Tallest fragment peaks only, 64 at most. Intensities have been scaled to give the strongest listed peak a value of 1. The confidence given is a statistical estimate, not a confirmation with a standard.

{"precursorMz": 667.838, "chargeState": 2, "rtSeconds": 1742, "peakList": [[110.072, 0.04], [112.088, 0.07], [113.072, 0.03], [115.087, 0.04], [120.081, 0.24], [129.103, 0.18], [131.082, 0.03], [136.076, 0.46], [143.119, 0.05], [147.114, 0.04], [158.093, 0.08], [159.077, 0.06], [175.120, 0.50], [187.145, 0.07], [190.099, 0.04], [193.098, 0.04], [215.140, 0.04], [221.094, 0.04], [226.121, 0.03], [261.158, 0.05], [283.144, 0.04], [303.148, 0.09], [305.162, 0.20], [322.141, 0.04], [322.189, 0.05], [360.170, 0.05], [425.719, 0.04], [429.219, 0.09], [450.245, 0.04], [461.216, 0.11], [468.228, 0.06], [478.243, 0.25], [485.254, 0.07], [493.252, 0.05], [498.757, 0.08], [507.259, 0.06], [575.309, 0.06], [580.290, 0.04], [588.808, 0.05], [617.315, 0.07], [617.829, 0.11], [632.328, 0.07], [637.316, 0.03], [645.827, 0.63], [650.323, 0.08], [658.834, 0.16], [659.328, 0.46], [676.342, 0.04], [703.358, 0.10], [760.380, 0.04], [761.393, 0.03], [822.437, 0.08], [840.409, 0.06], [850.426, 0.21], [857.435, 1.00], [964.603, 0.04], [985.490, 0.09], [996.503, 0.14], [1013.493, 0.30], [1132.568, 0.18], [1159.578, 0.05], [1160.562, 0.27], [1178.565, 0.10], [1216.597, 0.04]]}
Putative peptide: TGYRPQFYFR
Assignment confidence: confident
Next best: none
Modified residues: none
Chemical formula: C64H87N17O15
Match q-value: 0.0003
From protein: Elongation factor Tu (tuf, A0A4P6HN18)
Observed mass: 1333.661 Da
Termini: one end was not made by the enzyme
Residues whose order the peaks leave open: none
Ion assignments: Imm-R-NH3 = 112.09; Imm-F = 120.08; a(2) = 131.08; Imm-Y = 136.08; y(1)-NH3 = 158.09; b(2) = 159.08; y(1) = 175.12; int. GY-CO = 193.10; int. GY = 221.09; int. PQ = 226.12; y(2)-NH3 = 305.16; b(3) = 322.14; y(2) = 322.19; b(7)++ = 425.72; y(6)++ = 429.22; a(4) = 450.25; b(4)-NH3 = 461.22; y(3)-NH3 = 468.23; b(4) = 478.24; y(3) = 485.25; y(7)-NH3++ = 498.76; y(8)-NH3++ = 580.29; y(8)++ = 588.81; y(9)++ = 617.32; y(4) = 632.33; parent-H2O++ = 658.83; parent-NH3++ = 659.33; b(6) = 703.36; y(5) = 760.38; y(6)-NH3 = 840.41; b(7) = 850.43; y(6) = 857.44; a(8) = 985.49; y(7)-NH3 = 996.50; b(8) = 1013.49; a(9) = 1132.57; y(8)-NH3 = 1159.58; b(9) = 1160.56; y(9)-NH3 = 1216.60

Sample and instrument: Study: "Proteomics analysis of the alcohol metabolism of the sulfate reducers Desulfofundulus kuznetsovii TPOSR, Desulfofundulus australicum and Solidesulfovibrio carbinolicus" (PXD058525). The protease used was trypsin. Peptides were fragmented with HCD and the spectra were recorded on Orbitrap Exploris 480.